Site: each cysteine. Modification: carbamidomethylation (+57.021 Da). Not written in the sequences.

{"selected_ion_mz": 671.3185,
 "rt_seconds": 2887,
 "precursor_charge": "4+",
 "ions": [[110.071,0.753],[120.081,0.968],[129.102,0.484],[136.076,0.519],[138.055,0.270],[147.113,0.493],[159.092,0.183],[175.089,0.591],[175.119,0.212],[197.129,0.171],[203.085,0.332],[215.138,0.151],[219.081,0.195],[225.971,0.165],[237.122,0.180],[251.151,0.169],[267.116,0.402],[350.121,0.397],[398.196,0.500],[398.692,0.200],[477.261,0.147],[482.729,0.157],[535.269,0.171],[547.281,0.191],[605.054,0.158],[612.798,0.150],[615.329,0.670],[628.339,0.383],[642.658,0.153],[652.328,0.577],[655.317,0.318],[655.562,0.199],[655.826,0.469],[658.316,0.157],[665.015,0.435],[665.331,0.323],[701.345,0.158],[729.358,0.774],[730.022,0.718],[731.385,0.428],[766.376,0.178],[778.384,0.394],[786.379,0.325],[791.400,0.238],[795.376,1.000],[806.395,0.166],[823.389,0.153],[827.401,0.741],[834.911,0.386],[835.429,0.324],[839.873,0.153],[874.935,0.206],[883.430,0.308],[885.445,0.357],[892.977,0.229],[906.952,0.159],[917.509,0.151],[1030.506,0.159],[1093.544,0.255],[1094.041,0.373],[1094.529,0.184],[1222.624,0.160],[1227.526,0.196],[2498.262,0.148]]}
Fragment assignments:
| m/z | ion |
|---|---|
| 147.113 | y1 |
| 615.329 | y5 |
| 827.401 | y7 |
| 482.729 | y8^2 |
| 652.328 | y11^2 |
| 766.376 | y13^2 |
| 834.911 | y14^2 |
| 642.658 | y17^3 |
| 1093.544 | y19^2 |
| 729.358 | y19^3 |
| 778.384 | y20^3 |
| 203.085 | b2 |
| 350.121 | b3 |
| 129.102 | y1-H2O |
| 175.089 | a2 |
| 655.317 | p-CH4SO^4 |
| 110.071 | Imm-H |
| 120.081 | Imm-F |
| 136.076 | Imm-Y |
| 655.562 | p-CH4SO^4 isotope |
| 1094.041 | y19^2 isotope |
Putative IDs:
1. MAM[+15.9949]FPYSAVHIDPEIHPDPHSFK	60%
2. M[+15.9949]AMFPYSAVHIDPEIHPDPHSFK	40%
Localization is not certain.
Precursor neutral mass: 2681.245 Da

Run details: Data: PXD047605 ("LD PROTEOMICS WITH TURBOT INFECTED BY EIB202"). Organism(s): Scophthalmus maximus. The sample: material: liver lipid droplets; time: 48 hours post-injection; treatment: PBS injection (control). Digestion of the proteins employed trypsin. Instrument and fragmentation method: Q Exactive HF, HCD.